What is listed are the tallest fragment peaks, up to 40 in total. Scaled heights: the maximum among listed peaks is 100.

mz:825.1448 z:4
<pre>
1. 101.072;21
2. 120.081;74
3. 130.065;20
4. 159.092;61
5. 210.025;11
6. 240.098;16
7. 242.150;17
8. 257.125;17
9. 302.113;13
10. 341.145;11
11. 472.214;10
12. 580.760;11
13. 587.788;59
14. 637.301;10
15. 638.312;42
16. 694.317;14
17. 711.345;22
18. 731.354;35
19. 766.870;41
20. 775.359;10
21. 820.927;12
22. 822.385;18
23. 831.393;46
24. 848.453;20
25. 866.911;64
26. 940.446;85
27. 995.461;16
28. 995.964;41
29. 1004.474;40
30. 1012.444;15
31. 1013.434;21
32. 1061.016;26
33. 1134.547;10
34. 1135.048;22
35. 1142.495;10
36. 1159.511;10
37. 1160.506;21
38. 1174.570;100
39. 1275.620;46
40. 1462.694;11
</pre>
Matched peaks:
| m/z | ion |
|---|---|
| 848.453 | y7 |
| 1174.570 | y10 |
| 587.788 | y10++ |
| 1275.620 | y11 |
| 638.312 | y11++ |
| 731.354 | y12++ |
| 766.870 | y13++ |
| 831.393 | y14++ |
| 866.911 | y15++ |
| 940.446 | y16++ |
| 1004.474 | y17++ |
| 1061.016 | y18++ |
| 1134.547 | y19++ |
| 822.385 | y14-H2O++ |
| 995.461 | y17-H2O++ |
| 995.964 | y17-NH3++ |
| 1012.444 | b8-H2O |
| 1159.511 | b9-H2O |
| 242.150 | internal-LQ |
| 302.113 | internal-WD |
| 101.072 | imm(Q) |
| 120.081 | imm(F) |
| 159.092 | imm(W) |
| 1135.048 | y19++ isotope |
Shortlist:
  (ac)-EGDKEKWDFLQFAEAWTPNDSSEELRK (prob. 90%)
Molecular formula: C147H213N37O50
Calculated monoisotopic mass: 3296.5262 Da
Bonds covered: 11 of 26
Protein's organism: Homo sapiens
Observed mass: 3296.550 Da
Order taken from the database: E1-D8, P18-D20, S21-K27

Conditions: The sample under study is from Homo sapiens. Conditions of this sample: strain: U2OS; material: cells; method: Q Exactive HF; fraction: F4. Fragmentation technique: HCD.